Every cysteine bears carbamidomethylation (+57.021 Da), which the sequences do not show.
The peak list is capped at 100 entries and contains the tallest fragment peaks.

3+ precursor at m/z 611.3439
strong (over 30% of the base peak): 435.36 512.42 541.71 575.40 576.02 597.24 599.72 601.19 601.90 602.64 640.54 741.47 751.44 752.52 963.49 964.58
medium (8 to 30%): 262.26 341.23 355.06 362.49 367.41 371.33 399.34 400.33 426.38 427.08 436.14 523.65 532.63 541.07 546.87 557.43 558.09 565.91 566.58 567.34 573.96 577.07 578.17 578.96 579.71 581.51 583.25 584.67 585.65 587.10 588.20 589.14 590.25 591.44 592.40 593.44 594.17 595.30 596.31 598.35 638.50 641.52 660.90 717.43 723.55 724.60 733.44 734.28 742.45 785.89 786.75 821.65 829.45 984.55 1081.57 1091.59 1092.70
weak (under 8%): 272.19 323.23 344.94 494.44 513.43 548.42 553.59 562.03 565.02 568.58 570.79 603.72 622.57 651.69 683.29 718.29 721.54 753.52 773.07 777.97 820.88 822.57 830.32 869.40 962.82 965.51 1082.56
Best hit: LPRPSSLPDKTQLHSR
Probability correct: 99%
Alternatives: none
Mods: none
Elemental formula: C79H134N26O24
Calculated mass: 1831.0064 Da
Precursor error: +1.9 ppm
Intensity explained: 36%
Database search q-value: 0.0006
From protein: Fermitin family homolog 3 (Fermt3, Q8K1B8)
Location: 213-228
Precursor neutral mass: 1831.010 Da
Explained peaks:
mz,ion
262.26,y(2)+
399.34,y(3)+
512.42,y(4)+
640.54,y(5)+
741.47,y(6)+
869.40,y(7)+
984.55,y(8)+
1081.57,y(9)+
367.41,b(3)+
638.50,b(6)+
751.44,b(7)+
963.49,b(9)+
1091.59,b(10)+
597.24,b(11)++
660.90,b(12)++
717.43,b(13)++
829.45,b(15)++
494.44,y(4)-H2O+
541.71,y(9)++ or y(14)+++
733.44,y(13)++ or b(7)-H2O+
400.33,y(3)+ 13C
513.43,y(4)+ 13C
742.45,y(6)+ 13C
752.52,b(7)+ 13C
964.58,b(9)+ 13C
1082.56,y(9)+ 13C
1092.70,b(10)+ 13C

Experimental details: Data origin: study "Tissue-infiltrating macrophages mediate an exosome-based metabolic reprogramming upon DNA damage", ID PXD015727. This sample is of Mus musculus origin. Conditions of this sample: run type: fraction series; material: bone marrow-derived macrophage conditioned medium; medium: serum-free medium; time: 24 hours culture; extract: SDS-PAGE gel slices, in-gel trypsin digest. Proteins were cut into peptides with trypsin. Source instrument: LTQ Orbitrap. Fragments were measured at unit resolution, so match them within 0.5 m/z.